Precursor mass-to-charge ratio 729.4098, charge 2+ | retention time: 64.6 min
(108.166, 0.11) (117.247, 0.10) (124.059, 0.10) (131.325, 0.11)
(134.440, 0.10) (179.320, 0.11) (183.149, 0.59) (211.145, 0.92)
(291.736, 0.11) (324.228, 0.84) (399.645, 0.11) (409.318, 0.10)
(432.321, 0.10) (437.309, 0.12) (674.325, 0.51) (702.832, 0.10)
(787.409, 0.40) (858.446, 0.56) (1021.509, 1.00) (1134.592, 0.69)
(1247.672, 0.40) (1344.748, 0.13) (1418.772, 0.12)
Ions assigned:
m/z 183.149: a2+
m/z 211.145: b2+
m/z 324.228: b3+
m/z 409.318: a4+
m/z 437.309: b4+
m/z 674.325: y5+
m/z 787.409: y6+
m/z 858.446: y7+
m/z 1021.509: y8+
m/z 1134.592: y9+
m/z 1247.672: y10+
Proposed sequence: LPLLYALSWPER, near certain, 99%
Mods: none | Elemental formula: C71H108N16O17 | Theoretical neutral mass: 1456.8078 Da | Bond coverage: 6 of 11 | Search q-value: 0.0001 | Protein: 1-deoxy-D-xylulose 5-phosphate reductoisomerase (dxr, Q55663) | Neutral mass: 1456.805 Da

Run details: Species of origin: Synechocystis sp. PCC 6803 substr. GT-I. The digestion used trypsin. The spectra come from Q Exactive HF, and fragmentation was by HCD.